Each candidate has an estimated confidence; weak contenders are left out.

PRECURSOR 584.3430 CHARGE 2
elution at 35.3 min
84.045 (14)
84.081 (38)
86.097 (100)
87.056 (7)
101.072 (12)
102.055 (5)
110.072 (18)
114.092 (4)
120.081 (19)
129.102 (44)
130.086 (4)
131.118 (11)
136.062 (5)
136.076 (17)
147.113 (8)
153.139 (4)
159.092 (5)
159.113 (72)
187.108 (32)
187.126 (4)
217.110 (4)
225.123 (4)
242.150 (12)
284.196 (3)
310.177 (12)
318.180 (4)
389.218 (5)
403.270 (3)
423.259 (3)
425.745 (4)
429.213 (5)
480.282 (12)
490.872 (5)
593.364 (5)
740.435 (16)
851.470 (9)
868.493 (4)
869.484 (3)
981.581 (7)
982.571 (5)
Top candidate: SVLQFLGLYK - 0.99
Modifications: none; Formula: C57H90N12O14; Mass error: +1.3 ppm; Cleavages seen: 8 of 9
Peak identities:
  84.045 imm. Q-17
  84.081 imm. K-17
  86.097 imm. L/I
  101.072 imm. Q
  120.081 imm. F
  129.102 y1-18
  130.086 y1-17
  136.076 imm. Y
  147.113 y1
  159.113 a2
  187.108 b2
  242.150 internal-LQ
  284.196 internal-LGL
  310.177 y2
  318.180 internal-FLG
  389.218 internal-LQF
  423.259 y3
  480.282 y4
  593.364 y5
  740.435 y6
  851.470 y7-17
  868.493 y7
  981.581 y8

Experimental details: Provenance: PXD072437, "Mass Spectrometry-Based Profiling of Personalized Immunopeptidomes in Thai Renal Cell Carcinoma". Species sampled: Homo sapiens. Sample conditions: material: kidney tumour tissue; clinical group: renal cell carcinoma; extract: HLA class I immunopeptides (W6/32 immunoprecipitation); fraction: 10. The workflow contained no protease digestion step. Acquired on Q Exactive HF.